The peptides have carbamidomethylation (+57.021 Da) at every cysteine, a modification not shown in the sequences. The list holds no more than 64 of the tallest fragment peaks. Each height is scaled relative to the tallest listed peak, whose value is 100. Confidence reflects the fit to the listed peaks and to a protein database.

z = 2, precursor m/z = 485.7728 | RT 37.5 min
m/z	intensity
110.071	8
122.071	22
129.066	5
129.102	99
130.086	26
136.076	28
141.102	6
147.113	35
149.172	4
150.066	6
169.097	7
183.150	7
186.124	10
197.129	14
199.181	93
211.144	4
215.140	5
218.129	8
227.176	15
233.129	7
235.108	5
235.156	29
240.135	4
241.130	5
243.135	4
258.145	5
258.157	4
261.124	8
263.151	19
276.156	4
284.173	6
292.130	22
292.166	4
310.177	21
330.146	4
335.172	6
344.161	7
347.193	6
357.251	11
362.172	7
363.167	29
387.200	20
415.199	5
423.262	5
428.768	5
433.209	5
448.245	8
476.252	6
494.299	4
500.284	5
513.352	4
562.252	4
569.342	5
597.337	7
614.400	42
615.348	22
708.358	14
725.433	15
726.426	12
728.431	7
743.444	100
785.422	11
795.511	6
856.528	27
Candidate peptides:
1. GKGAYAIYK	confident, 99%
Formula: C46H71N11O12 | Error: +2.8 ppm | Matched intensity: 26% | Cleavages seen: 5 of 8 | Taxon: Fusobacterium nucleatum | Precursor neutral mass: 969.531 Da | Residues whose order the peaks leave open: G1-K2, G3-Y5
Fragment annotation:
110.071	8	?
122.071	22	?
129.066	5	?
129.102	99	y1-H2O
130.086	26	y1-NH3
136.076	28	imm. Y
141.102	6	?
147.113	35	y1
149.172	4	?
150.066	6	?
169.097	7	b2-NH3
183.150	7	?
186.124	10	b2
197.129	14	?
199.181	93	?
211.144	4	?
215.140	5	?
218.129	8	?
227.176	15	?
233.129	7	?
235.108	5	?
235.156	29	?
240.135	4	?
241.130	5	?
243.135	4	?
258.145	5	?
258.157	4	?
261.124	8	?
263.151	19	?
276.156	4	?
284.173	6	?
292.130	22	?
292.166	4	y2-H2O
310.177	21	y2
330.146	4	?
335.172	6	?
344.161	7	?
347.193	6	?
357.251	11	?
362.172	7	?
363.167	29	?
387.200	20	?
415.199	5	?
423.262	5	y3
428.768	5	?
433.209	5	?
448.245	8	?
476.252	6	?
494.299	4	y4
500.284	5	?
513.352	4	?
562.252	4	?
569.342	5	?
597.337	7	?
614.400	42	?
615.348	22	?
708.358	14	?
725.433	15	?
726.426	12	?
728.431	7	?
743.444	100	?
785.422	11	y7
795.511	6	?
856.528	27	?
Likely interfering peptide: LIETRPIK/2 at m/z 485.31, with b2 227.176, y3 357.251, y4 513.352, y5 614.400, y6 743.444, y7 856.528

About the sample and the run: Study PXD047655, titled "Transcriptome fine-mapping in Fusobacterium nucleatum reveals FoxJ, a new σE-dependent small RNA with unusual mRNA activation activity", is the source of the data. Sample organism: Fusobacterium nucleatum subsp. nucleatum ATCC 23726. Experimental condition: strain: ATCC 23726; material: cells; genome: NZ_CP028109.1. The protein sample was treated with trypsin for digestion. Peptides were fragmented with HCD and the spectra were recorded on Orbitrap Fusion.